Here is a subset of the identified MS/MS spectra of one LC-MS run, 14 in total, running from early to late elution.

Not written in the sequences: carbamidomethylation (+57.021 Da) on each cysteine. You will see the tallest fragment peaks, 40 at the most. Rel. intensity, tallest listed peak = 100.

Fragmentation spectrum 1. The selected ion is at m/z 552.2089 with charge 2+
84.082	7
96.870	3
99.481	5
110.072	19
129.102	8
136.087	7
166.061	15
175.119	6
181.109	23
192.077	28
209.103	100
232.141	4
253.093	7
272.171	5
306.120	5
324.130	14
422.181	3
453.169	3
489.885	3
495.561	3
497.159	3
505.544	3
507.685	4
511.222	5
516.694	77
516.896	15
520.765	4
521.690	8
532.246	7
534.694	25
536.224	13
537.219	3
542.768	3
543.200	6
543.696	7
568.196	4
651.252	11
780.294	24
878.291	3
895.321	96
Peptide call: AHDEDNSCR
Reliability: 0.90
Chemical formula: C40H62N16O19S
Matched intensity: 72%
Residues the ladder does not order: S7-C8
Matched peaks: imm H at 110.07; y1 at 175.12; a2 at 181.11; b2 at 209.10; internal HD at 253.09; b3-H2O at 306.12; b3 at 324.13; y3 at 422.18; b4 at 453.17; internal HDED at 497.16; y8-H2O^2 at 507.69; y8^2 at 516.69; y4 at 536.22; precursor-NH3^2 at 543.70; b5 at 568.20; y5 at 651.25; y6 at 780.29; y7-NH3 at 878.29; y7 at 895.32

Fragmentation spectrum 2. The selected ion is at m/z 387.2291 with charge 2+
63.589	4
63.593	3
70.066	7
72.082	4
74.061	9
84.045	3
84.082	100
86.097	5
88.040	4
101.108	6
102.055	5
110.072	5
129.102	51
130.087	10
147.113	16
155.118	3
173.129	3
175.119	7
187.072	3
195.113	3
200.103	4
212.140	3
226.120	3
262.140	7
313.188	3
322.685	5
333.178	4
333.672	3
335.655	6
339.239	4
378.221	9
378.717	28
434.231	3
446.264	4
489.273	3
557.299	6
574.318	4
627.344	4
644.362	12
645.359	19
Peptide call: KAQLADK
Reliability: 0.99
Chemical formula: C33H60N10O11
Matched intensity: 75%
Residues the ladder does not order: none
Matched peaks: imm Q-NH3 at 84.05; imm K-NH3 at 84.08; imm L/I at 86.10; imm D at 88.04; a1 at 101.11; y1-H2O at 129.10; y1-NH3 at 130.09; y1 at 147.11; b4-H2O^2 at 212.14; y2 at 262.14; internal AQL at 313.19; y3 at 333.18; precursor-H2O^2 at 378.22; precursor-NH3^2 at 378.72; y4 at 446.26; y5-NH3 at 557.30; y5 at 574.32; b6 at 627.34; y6 at 645.36

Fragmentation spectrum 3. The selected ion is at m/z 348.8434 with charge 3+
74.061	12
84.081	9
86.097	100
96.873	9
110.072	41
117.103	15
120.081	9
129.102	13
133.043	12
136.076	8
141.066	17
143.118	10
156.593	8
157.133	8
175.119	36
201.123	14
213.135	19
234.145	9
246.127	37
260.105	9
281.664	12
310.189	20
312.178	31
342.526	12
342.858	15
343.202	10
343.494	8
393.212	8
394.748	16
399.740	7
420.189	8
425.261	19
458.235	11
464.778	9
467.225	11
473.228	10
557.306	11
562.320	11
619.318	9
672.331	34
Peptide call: VCLDVSHSK
Reliability: 0.99
Chemical formula: C43H73N13O15S
Matched intensity: 42%
Residues the ladder does not order: S6-H7
Matched peaks: y1^2 at 74.06; imm K-NH3 at 84.08; imm L/I at 86.10; imm H at 110.07; y1-H2O at 129.10; imm C(cam) at 133.04; y2 at 234.15; b2 at 260.11; y7^2 at 393.21; y4 at 458.24; y8^2 at 473.23; y5 at 557.31; y6 at 672.33

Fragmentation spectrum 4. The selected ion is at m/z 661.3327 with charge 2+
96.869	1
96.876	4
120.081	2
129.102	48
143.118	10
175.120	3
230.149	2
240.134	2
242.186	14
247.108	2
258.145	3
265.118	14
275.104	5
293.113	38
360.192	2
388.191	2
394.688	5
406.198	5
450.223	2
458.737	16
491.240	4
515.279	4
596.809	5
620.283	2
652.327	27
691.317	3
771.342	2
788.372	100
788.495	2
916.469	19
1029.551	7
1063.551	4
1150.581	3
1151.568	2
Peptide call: EYIKPAEQGMR
Reliability: 0.99
Chemical formula: C57H92N16O18S
Matched intensity: 76%
Residues the ladder does not order: Q8-M10
Matched peaks: y1 at 175.12; internal IK at 242.19; a2 at 265.12; b2-H2O at 275.10; b2 at 293.11; b3-H2O at 388.19; y7^2 at 394.69; b3 at 406.20; y8-NH3^2 at 450.22; y8^2 at 458.74; y4 at 491.24; y9^2 at 515.28; y10^2 at 596.81; y5 at 620.28; precursor-H2O^2 at 652.33; y6 at 691.32; y7-NH3 at 771.34; y7 at 788.37; y8 at 916.47; y9 at 1029.55

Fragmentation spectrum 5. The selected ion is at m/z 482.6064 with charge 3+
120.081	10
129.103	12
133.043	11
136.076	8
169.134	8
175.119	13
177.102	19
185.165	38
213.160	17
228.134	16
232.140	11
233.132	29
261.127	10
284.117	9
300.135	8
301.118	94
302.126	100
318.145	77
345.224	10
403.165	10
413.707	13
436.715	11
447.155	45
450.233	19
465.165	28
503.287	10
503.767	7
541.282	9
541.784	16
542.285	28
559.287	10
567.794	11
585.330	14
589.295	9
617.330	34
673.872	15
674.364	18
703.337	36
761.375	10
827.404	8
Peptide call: VLVQVM(ox)KEPTGTK
Reliability: 0.90
Chemical formula: C63H112N16O20S
Matched intensity: 20%
Residues the ladder does not order: V5-E8, P9-K13
Matched peaks: y1-H2O at 129.10; a2 at 185.17; b2 at 213.16; y5 at 503.29; y9^2 at 503.77; y10-NH3^2 at 559.29; y10^2 at 567.79; y11-CH4SO^2 at 585.33; y11^2 at 617.33; y12^2 at 673.87

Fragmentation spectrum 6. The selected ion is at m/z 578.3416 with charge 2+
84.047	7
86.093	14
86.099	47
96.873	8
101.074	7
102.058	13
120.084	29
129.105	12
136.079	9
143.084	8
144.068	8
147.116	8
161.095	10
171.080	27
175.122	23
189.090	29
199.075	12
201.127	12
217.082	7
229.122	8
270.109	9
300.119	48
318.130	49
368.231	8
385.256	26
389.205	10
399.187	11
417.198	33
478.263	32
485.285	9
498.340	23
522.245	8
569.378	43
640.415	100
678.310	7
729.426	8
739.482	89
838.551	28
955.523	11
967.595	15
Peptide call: STEVVAALPLR
Reliability: 0.99
Chemical formula: C51H90N14O16
Matched intensity: 56%
Residues the ladder does not order: S1-T2, P9-R11
Matched peaks: b3-H2O at 300.12; b3 at 318.13; y3-NH3 at 368.23; y3 at 385.26; a4 at 389.21; b4-H2O at 399.19; b4 at 417.20; y4 at 498.34; y5 at 569.38; y6 at 640.42; y7 at 739.48; y8 at 838.55; y9 at 967.60

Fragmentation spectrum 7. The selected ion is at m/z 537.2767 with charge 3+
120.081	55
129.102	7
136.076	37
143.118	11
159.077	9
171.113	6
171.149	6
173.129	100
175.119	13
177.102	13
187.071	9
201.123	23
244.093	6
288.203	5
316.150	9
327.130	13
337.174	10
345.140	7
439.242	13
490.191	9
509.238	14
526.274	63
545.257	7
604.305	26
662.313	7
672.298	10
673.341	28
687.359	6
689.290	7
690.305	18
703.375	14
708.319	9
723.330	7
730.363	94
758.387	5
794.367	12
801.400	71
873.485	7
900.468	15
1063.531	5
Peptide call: DPNAPEVALVSDQVR
Reliability: 0.90
Chemical formula: C68H112N20O25
Matched intensity: 11%
Residues the ladder does not order: D1-N3, A4-V7, S11-V14
Matched peaks: y1 at 175.12; b3 at 327.13; y5 at 604.31; y6 at 703.38; b7 at 723.33; b8 at 794.37

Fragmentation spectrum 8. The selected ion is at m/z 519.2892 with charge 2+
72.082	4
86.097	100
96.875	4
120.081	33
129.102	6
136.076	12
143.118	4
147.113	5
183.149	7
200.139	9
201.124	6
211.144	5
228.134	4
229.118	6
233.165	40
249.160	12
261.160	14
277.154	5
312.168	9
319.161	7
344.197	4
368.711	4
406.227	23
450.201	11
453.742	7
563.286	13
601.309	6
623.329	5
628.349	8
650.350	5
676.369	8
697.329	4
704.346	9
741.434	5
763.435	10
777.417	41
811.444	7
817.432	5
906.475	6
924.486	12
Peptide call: IFTILMGDK
Reliability: 0.99
Chemical formula: C48H80N10O13S
Matched intensity: 63%
Residues the ladder does not order: G7-D8
Matched peaks: imm L/I at 86.10; imm F at 120.08; y1-H2O at 129.10; y1 at 147.11; a2 at 233.17; b2 at 261.16; y3 at 319.16; b3-H2O at 344.20; y4 at 450.20; y8-H2O^2 at 453.74; y5 at 563.29; y6 at 676.37; y7 at 777.42; y8-H2O at 906.48; y8 at 924.49
Apparently also in the isolation window: TGKPLMIIAEDIEK, 3+, precursor 519.96. Ions: b6 at 628.35; y6 at 704.35; b7 at 741.43; y7 at 817.43

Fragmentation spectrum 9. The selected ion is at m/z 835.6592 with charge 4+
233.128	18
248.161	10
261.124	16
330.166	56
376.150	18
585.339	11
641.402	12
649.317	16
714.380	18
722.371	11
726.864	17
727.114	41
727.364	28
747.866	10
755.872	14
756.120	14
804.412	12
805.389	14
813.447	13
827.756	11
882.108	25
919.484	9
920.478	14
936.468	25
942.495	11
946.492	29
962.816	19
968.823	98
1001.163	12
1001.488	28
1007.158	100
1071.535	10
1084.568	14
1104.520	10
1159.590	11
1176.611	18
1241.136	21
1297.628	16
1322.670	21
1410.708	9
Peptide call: (ac)-TLDPYYETM(ox)YILRPDIPEEEVESHLTK
Reliability: 0.90
Chemical formula: C150H227N33O51S
Matched intensity: 18%
Residues the ladder does not order: T1-M9, Y10-I11, L12-D15, P17-E18, S23-L25, T26-K27
Matched peaks: y2 at 248.16; y5 at 585.34; y11^2 at 649.32; y6 at 714.38; y7 at 813.45; y8 at 942.50; y16^2 at 946.49; y9 at 1071.54; y18^2 at 1084.57; y11 at 1297.63; y12 at 1410.71

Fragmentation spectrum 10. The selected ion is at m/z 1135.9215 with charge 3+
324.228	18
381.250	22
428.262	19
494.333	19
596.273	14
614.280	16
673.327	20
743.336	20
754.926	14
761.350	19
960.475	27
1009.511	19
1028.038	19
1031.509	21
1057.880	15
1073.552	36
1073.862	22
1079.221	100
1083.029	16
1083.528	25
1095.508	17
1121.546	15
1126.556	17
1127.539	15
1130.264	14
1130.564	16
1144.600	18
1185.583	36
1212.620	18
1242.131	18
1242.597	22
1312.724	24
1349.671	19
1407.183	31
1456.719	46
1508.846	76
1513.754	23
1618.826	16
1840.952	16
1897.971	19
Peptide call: GIPLIVDNTLGACGALM(ox)RPIDHGADVVVESATK
Reliability: 0.90
Chemical formula: C146H245N41O48S2
Matched intensity: 36%
Residues the ladder does not order: G1-I2, P3-L4, N8-T9, G11-A12, C13-D21, H22-K33
Matched peaks: internal IPL at 324.23; b4 at 381.25; b5 at 494.33; y31^3 at 1079.22; y21^2 at 1121.55; y23^2 at 1185.58; y12 at 1212.62; y24^2 at 1242.13; y26^2 at 1349.67; y27^2 at 1407.18; y28^2 at 1456.72

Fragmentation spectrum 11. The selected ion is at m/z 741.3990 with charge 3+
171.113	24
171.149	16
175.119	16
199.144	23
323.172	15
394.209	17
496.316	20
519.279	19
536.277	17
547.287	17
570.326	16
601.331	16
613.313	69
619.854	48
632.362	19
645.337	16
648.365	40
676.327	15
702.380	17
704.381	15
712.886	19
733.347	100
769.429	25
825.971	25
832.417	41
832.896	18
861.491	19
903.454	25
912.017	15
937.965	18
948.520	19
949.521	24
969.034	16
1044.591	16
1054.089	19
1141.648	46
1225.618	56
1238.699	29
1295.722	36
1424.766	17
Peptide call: VVLTTPWSLPGPAAVGEEATAR
Reliability: 0.90
Chemical formula: C100H160N26O31
Matched intensity: 43%
Residues the ladder does not order: L3-L9, P10-G11, P12-A13, E18-A21
Matched peaks: a2 at 171.15; y1 at 175.12; b2 at 199.14; internal PGPA at 323.17; internal PGPAA at 394.21; b5-H2O at 496.32; y11^2 at 536.28; y5 at 547.29; y13^2 at 613.31; y6 at 676.33; y7 at 733.35; y8 at 832.42; y9 at 903.45; y13 at 1225.62
Apparently also in the isolation window: IGLNTALLEGPPGELLIEKDK, 3+, precursor 740.76. Ions: b2 at 171.11; y4 at 519.28; b6 at 570.33; y5 at 632.36; y9 at 1044.59; y10 at 1141.65; y11 at 1238.70; y12 at 1295.72; y13 at 1424.77

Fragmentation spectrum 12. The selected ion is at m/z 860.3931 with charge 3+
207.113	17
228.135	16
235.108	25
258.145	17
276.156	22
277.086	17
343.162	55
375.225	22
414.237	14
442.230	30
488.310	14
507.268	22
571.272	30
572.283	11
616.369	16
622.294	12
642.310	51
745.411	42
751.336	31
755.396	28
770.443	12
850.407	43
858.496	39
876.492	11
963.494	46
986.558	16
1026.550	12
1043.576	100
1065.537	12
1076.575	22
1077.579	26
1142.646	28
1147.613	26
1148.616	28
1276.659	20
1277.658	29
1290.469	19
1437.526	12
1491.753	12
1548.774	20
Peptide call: YAFDGGNYDSAEM(ox)VGQLEQLVEK
Reliability: 0.99
Chemical formula: C112H167N27O41S
Matched intensity: 37%
Residues the ladder does not order: Y1-A2, F3-M13, E22-K23
Matched peaks: a2 at 207.11; b2 at 235.11; y2-H2O at 258.15; y2 at 276.16; y3 at 375.23; y4 at 488.31; y5 at 616.37; y6 at 745.41; y7 at 858.50; y8 at 986.56; y9-NH3 at 1026.55; y9 at 1043.58; y10 at 1142.65; b13 at 1437.53

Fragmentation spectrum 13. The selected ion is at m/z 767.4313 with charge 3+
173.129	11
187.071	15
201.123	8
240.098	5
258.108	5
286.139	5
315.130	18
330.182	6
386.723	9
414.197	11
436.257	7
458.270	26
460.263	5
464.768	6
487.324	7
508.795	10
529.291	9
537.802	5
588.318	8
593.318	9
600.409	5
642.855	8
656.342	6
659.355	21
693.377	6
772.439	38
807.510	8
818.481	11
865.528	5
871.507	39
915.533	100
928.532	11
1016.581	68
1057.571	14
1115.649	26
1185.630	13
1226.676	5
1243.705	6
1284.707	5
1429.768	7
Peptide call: KM(ox)ALQALVGEQVTPSMLNLLK
Reliability: 0.99
Chemical formula: C101H178N26O30S2
Matched intensity: 98%
Residues the ladder does not order: K1-L4, S15-M16, N18-K21
Matched peaks: internal VT-CO at 173.13; internal GE at 187.07; internal VT at 201.12; internal EQ-H2O at 240.10; internal EQ at 258.11; internal VGE at 286.14; internal GEQ at 315.13; b6^2 at 330.18; b7^2 at 386.72; internal VGEQ at 414.20; b8^2 at 436.26; y8^2 at 458.27; b4 at 460.26; b9^2 at 464.77; y4 at 487.32; y9^2 at 508.80; b10^2 at 529.29; b5 at 588.32; b11^2 at 593.32; y5 at 600.41; b12^2 at 642.86; internal PSMLNL at 656.34; b6 at 659.36; b13^2 at 693.38; b7 at 772.44; b8-CH4SO at 807.51; y7 at 818.48; b8 at 871.51; y8 at 915.53; b9 at 928.53; y9 at 1016.58; b10 at 1057.57; y10 at 1115.65; b11 at 1185.63; y11-NH3 at 1226.68; y11 at 1243.71; b12 at 1284.71; y13 at 1429.77

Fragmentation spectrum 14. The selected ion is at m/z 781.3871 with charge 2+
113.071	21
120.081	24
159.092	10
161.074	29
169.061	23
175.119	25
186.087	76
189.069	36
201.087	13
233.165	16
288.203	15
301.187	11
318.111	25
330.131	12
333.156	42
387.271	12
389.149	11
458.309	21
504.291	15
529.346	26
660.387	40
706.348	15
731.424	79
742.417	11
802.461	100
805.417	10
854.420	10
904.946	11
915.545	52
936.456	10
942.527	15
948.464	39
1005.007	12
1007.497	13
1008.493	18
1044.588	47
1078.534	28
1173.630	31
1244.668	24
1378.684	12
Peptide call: GMEAEELAAMAAVLR
Reliability: 0.99
Chemical formula: C65H112N18O22S2
Matched intensity: 58%
Residues the ladder does not order: G1-M2
Matched peaks: a2 at 161.07; y1 at 175.12; b2 at 189.07; internal EA at 201.09; y2 at 288.20; b3 at 318.11; internal EAE at 330.13; y3 at 387.27; b4 at 389.15; y4 at 458.31; y5 at 529.35; y6 at 660.39; y7 at 731.42; y8 at 802.46; y9 at 915.55; y10 at 1044.59; y11 at 1173.63; y12 at 1244.67

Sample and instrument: Recorded for this sample: organism: Synechococcus; treatment: cyanophage infection. The protease here was trypsin. The measurements used Q Exactive as the mass spectrometer and HCD for fragmentation.